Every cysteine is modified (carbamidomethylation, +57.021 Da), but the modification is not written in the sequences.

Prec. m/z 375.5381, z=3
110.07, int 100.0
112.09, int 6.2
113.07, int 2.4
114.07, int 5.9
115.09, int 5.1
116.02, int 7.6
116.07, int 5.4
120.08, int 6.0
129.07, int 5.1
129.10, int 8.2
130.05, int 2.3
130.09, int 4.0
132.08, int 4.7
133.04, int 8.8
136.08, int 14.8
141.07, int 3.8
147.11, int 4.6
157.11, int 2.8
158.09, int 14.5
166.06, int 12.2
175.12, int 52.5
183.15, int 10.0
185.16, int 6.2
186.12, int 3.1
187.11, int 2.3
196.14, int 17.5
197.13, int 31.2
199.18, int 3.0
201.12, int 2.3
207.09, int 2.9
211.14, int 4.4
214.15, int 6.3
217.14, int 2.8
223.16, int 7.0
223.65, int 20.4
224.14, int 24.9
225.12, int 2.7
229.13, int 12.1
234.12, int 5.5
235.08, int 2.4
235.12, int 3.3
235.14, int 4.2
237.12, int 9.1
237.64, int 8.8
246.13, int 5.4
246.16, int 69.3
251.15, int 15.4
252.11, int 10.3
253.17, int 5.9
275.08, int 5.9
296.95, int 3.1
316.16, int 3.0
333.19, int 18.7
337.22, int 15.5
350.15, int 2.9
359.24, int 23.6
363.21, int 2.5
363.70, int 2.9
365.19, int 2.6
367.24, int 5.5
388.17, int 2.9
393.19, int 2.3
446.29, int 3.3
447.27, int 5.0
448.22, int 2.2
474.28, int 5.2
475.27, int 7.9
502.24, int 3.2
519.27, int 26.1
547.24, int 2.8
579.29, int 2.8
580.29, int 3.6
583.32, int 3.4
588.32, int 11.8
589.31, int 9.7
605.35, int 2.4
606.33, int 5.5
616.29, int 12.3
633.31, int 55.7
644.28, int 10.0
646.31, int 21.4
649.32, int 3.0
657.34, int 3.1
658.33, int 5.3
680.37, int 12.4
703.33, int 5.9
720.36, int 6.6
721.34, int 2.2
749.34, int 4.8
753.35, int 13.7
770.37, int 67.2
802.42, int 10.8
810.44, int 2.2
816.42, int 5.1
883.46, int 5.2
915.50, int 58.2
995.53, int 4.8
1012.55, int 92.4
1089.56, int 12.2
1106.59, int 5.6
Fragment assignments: 175.12 y1, 246.16 y2, 359.24 y3, 519.27 y4, 633.31 y5, 770.37 y6, 883.46 y7, 606.33 b5, 157.11 y1-H2O, 158.09 y1-NH3, 229.13 y2-NH3, 502.24 y4-NH3, 616.29 y5-NH3, 753.35 y6-NH3, 224.14 b2-H2O, 225.12 b2-NH3, 337.22 b3-H2O, 474.28 b4-H2O, 475.27 b4-NH3, 237.64 b4-H2O^2, 588.32 b5-H2O, 589.31 b5-NH3, 749.34 b6-NH3, 214.15 a2, 223.16 int. IH-CO, 251.15 int. IH, 252.11 int. HN, 275.08 int. NC, 365.19 int. IHN, 388.17 int. NCI, 110.07 imm. H, 112.09 imm. R-NH3, 133.04 imm. C(cam)
First choice: QLIHNCIAR 99%
Formula: C47H81N17O13S; Theoretical neutral mass: 1123.5920 Da; Bonds covered: 7 of 8; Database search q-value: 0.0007; Neutral mass: 1123.592 Da

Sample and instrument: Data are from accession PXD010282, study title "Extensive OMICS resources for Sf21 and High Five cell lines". Species listed for the study: Spodoptera frugiperda and Trichoplusia ni. Conditions of this sample: strain: Sf21; material: cells; extract: tryptic peptides, high pH reversed-phase prefractionated; method: MaxQuant Andromeda peak list, HCD FTMS. The digest was prepared with trypsin. Peaks come from MaxQuant's processed lists, in which most multiply charged fragments are given as 1+.